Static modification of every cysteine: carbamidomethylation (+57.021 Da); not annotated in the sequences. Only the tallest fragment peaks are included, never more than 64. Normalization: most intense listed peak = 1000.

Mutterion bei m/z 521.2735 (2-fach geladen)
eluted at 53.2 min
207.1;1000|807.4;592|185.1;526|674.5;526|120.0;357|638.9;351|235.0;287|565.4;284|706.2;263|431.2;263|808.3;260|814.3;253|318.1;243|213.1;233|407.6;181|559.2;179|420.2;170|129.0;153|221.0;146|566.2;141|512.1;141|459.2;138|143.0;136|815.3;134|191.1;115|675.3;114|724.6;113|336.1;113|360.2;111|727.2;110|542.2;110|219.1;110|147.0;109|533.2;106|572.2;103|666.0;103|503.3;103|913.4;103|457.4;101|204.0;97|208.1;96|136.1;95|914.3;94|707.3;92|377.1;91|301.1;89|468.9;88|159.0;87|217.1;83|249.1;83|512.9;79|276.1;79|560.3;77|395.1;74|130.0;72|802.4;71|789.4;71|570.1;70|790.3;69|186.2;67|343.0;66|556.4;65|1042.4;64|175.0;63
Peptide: SFTFQINGK (99%)
Mods: none | Chemical formula: C48H72N12O14 | Monoisotopic mass: 1040.5291 Da | Explained intensity: 43% | Backbone bonds with an ion: 6 of 8 | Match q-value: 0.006 | From protein: beta-N-acetylhexosaminidase (A0A913YHV9) | Protein positions: 4-12 | Taxon: Exaiptasia diaphana | Order not shown by the fragments: S1-F2, I6-N7
Fragment assignments:
120.0	immonium F
129.0	y1-H2O+
147.0	y1+
204.0	y2+
207.1	a2+
217.1	b2-H2O+
235.0	b2+
301.1	y3-NH3+
318.1	y3+ or b3-H2O+
336.1	b3+
395.1	y7-H2O++
431.2	y4+
512.1	prec-H2O++
542.2	y5-NH3+
559.2	y5+
560.3	y5+ M+1
706.2	y6+ or b6-H2O+
789.4	y7-H2O+
807.4	y7+
808.3	y7+ M+1

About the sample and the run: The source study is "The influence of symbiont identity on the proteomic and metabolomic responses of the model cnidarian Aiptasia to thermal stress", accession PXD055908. The sample material stems from Exaiptasia diaphana. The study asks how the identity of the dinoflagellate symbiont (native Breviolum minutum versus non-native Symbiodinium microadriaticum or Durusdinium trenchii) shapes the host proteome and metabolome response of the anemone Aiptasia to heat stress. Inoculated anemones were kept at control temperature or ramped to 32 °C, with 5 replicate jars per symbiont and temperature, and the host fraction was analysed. The sample: material: host tissue fraction (symbionts removed). The digest was prepared with trypsin. The mass spectrometer used was Orbitrap Fusion Lumos, with HCD as the fragmentation method. The fragment scans are low resolution (about ±0.5 m/z).